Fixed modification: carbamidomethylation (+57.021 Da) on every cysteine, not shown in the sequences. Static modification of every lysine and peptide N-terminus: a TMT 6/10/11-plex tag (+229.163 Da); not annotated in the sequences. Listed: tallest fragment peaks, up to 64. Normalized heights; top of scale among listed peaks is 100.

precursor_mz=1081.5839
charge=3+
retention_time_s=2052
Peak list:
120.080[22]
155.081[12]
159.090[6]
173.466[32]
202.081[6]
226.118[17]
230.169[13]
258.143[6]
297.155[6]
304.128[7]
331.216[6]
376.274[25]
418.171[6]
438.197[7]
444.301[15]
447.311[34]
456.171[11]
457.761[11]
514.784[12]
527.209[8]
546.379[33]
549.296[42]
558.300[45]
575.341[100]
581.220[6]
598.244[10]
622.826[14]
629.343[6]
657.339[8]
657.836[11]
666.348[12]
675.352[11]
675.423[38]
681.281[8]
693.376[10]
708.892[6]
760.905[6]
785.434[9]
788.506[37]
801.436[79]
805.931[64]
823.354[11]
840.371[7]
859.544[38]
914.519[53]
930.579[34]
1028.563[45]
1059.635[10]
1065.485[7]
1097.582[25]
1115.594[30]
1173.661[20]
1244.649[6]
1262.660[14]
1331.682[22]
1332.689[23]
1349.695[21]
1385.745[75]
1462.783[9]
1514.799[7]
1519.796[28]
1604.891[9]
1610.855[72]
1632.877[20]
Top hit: TLMPELNSFSIGLPGAPDNEAALEVAK
Certainty: confident
Molecular formula: C139[13C]8H238N32[15N]2O45S
Mass error: -0.4 ppm
Explained intensity: 78%
Bond coverage: 21 of 26
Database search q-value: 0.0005
Taxon: Chaetomium thermophilum
Precursor neutral mass: 3241.730 Da
Order not shown by the fragments: P4-E5, P14-A16, P17-D18, N19-E20
Ion assignments: 120.080 imm F, 155.081 int(PG), 202.081 int(NS), 226.118 int(PGA), 230.169 whole tag, 258.143 int(SIG), 331.216 b1, 376.274 y1, 438.197 int(PGAPD), 444.301 b2, 447.311 y2, 456.171 int(PDNE), 527.209 int(PDNEA), 546.379 y3, 575.341 b3, 598.244 int(PDNEAA), 675.423 y4, 693.376 y11²⁺, 788.506 y5, 801.436 b5, 805.931 y14²⁺, 859.544 y6, 914.519 b6, 930.579 y7, 1028.563 b7, 1097.582 b8-H2O, 1115.594 b8, 1173.661 y9, 1244.649 b9-H2O, 1262.660 b9, 1331.682 b10-H2O, 1332.689 b10-H2O 13C, 1349.695 b10, 1385.745 y11, 1462.783 b11, 1519.796 b12, 1604.891 a13, 1610.855 y14, 1632.877 b13

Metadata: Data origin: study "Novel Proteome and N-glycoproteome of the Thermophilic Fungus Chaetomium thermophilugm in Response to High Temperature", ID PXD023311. The sample comes from Thermochaetoides thermophila. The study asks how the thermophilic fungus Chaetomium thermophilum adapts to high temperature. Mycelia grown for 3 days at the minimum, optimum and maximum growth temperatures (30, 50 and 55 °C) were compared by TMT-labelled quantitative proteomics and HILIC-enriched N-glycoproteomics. The sample: strain: CGMCC 3.17990; material: mycelium; medium: CCM medium; time: 3 days growth; temperature: 30, 50 and 55 °C mixed in one TMT set; fraction: 5. The enzyme used for digestion was trypsin. These are HCD spectra acquired on Q Exactive Plus.